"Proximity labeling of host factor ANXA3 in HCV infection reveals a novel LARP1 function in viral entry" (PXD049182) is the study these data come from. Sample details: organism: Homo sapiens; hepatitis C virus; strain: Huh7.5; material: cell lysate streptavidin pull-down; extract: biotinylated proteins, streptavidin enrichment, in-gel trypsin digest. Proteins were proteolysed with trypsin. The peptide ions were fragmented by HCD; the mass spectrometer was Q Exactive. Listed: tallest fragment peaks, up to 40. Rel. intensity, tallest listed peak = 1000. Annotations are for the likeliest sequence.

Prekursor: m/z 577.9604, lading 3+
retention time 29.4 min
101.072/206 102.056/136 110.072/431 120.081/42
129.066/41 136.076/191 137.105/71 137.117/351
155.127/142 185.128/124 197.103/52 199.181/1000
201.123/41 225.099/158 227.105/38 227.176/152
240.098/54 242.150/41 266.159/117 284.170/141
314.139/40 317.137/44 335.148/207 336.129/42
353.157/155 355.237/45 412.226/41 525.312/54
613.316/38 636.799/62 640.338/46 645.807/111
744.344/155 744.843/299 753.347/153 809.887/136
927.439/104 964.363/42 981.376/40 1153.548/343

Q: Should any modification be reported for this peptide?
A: Yes. Modification list: a heavy SILAC label on K15.

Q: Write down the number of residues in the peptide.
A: It has 15 residues.

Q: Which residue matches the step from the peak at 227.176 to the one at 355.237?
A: Difference 128.061, in line with glutamine (Q) (residue mass 128.059).

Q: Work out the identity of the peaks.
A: 155.127 -> y1, 284.170 -> y2, 412.226 -> y3, 525.312 -> y4, 640.338 -> y5, 927.439 -> y8, 1153.548 -> y10, 645.807 -> y11++, 753.347 -> y13++, 809.887 -> y14++, 227.176 -> b2, 355.237 -> b3, 137.117 -> y1-H2O, 266.159 -> y2-H2O, 636.799 -> y11-H2O++, 744.344 -> y13-H2O++, 744.843 -> y13-NH3++, 199.181 -> a2, 197.103 -> internal SH-CO, 225.099 -> internal SH, 227.105 -> internal PE, 242.150 -> internal IQ, 335.148 -> internal QSH-H2O, 353.157 -> internal QSH, 101.072 -> Imm-Q, 102.056 -> Imm-E, 110.072 -> Imm-H

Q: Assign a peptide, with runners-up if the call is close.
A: LIQSHPESAEDLQEK(+8)
Match confidence: 99%

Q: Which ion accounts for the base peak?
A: m/z 199.181 is identified as a2, representing the first 2 residues (LI), charge 1+, minus CO.

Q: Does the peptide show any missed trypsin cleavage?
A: Count: 0.

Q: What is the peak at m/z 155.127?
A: The signal at m/z 155.127 corresponds to y1, namely the last residue (K), charge 1+.

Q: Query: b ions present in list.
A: b2 and b3.